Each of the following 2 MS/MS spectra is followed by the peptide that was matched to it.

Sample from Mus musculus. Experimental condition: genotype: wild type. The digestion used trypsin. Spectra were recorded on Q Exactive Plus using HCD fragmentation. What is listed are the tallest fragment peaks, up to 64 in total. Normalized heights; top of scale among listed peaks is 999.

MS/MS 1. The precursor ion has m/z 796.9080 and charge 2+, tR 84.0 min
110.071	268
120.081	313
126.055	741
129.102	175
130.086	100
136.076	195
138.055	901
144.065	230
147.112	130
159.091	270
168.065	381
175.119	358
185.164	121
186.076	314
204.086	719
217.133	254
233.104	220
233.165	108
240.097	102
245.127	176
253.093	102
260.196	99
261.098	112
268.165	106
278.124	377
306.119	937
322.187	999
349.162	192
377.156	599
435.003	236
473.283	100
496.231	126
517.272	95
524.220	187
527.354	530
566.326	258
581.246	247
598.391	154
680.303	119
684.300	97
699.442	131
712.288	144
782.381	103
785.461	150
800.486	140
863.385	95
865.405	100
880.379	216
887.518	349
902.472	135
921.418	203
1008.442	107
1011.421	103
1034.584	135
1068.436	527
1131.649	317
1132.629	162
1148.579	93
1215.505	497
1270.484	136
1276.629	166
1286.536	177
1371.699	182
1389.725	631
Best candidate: EEPFSTTAPAVIK + O-linked sugar of composition HexNAc1 (+203.079 Da) (site open)
Conf.: very likely
Observed mass: 1591.801 Da
Matched peaks: y(1) (147.112), y(2) (260.196), y(5) (527.354), y(6) (598.391), y(7) (699.442), y(8) (800.486), y(9) (887.518), y(10) (1034.584), y(11) (1131.649), y(11)++ (566.326), b(8) (863.385), y(1)-H2O (129.102), y(1)-NH3 (130.086), HexNAc fragment (138.055), HexNAc fragment (144.065), HexNAc-2H2O (168.065), HexNAc-H2O (186.076), HexNAc (204.086), Y0 (1389.725), int. PAV (268.165), Imm-F (120.081)

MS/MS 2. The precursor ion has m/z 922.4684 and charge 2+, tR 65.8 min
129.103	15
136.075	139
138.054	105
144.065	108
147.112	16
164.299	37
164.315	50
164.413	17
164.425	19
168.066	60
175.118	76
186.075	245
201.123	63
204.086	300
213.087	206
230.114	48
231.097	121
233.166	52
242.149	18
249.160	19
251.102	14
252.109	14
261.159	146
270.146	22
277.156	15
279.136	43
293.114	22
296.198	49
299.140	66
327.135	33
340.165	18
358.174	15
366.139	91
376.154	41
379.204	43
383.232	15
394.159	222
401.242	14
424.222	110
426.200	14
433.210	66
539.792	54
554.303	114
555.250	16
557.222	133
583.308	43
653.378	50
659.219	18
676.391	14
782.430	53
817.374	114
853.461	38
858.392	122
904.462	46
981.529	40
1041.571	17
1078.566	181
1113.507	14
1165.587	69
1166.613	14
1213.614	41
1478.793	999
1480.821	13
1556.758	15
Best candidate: VTISPGAAEVPGQPR with O-linked sugar of composition HexNAc1Hex1 (+365.132 Da); the site is not settled
Conf.: very likely
Observed mass: 1842.922 Da
Matched peaks: y(1) (175.118), y(5) (554.303), y(6) (653.378), y(7) (782.430), y(8) (853.461), y(10) (981.529), y(11) (1078.566), y(11)++ (539.792), y(12) (1165.587), y(12)++ (583.308), b(2) (201.123), b(4) (401.242), b(3)-H2O (296.198), b(4)-H2O (383.232), HexNAc fragment (138.054), HexNAc fragment (144.065), HexNAc-2H2O (168.066), HexNAc-H2O (186.075), HexNAc (204.086), HexHexNAc (366.139), Y0 (1478.793), int. PGAAE (426.200)